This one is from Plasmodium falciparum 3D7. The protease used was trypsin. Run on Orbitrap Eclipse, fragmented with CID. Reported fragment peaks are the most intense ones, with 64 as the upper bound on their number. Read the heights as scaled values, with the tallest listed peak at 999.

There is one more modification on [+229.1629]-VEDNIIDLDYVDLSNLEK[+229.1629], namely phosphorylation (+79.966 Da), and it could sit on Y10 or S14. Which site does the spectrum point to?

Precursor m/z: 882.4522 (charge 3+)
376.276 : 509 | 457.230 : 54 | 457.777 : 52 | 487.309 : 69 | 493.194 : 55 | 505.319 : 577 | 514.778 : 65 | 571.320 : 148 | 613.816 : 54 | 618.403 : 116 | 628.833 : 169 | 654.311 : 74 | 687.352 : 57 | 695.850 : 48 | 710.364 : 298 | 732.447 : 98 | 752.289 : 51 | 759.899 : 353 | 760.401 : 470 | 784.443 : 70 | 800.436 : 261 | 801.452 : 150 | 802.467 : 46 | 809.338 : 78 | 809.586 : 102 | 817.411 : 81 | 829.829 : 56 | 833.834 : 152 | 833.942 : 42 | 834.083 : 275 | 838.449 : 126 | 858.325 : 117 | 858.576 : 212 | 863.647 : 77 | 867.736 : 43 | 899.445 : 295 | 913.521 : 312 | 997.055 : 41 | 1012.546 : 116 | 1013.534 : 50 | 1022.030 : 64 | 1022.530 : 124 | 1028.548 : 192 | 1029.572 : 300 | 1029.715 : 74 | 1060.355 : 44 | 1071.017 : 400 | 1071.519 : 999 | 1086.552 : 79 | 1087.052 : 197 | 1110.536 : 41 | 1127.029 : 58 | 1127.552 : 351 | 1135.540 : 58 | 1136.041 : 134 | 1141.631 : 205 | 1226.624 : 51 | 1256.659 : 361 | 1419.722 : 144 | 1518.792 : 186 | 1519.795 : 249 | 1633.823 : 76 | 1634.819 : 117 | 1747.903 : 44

The peptide is [+229.1629]-VEDNIIDLDYVDLS[+79.9663]NLEK[+229.1629]; the site is S14. The observation of y5 at 899.445, y7 at 1127.552 and b11 at 1518.792 is consistent with S14 and inconsistent with Y10.

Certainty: 99%
Interpreted peaks: y1 = 376.276, internal-IDLD = 457.230, y6-H3PO4^2 = 457.777, y2-H2O = 487.309, internal-DYVD = 493.194, y2 = 505.319, y8^2 = 613.816, y3 = 618.403, b4 = 687.352, y4 = 732.447, b5 = 800.436, y5 = 899.445, b6 = 913.521, b7 = 1028.548, y7-H3PO4 = 1029.572, y7-NH3 = 1110.536, y7 = 1127.552, b8 = 1141.631, y8 = 1226.624, b9 = 1256.659, b10 = 1419.722, b11 = 1518.792, b11 iso1 = 1519.795, b12 = 1633.823, b12 iso1 = 1634.819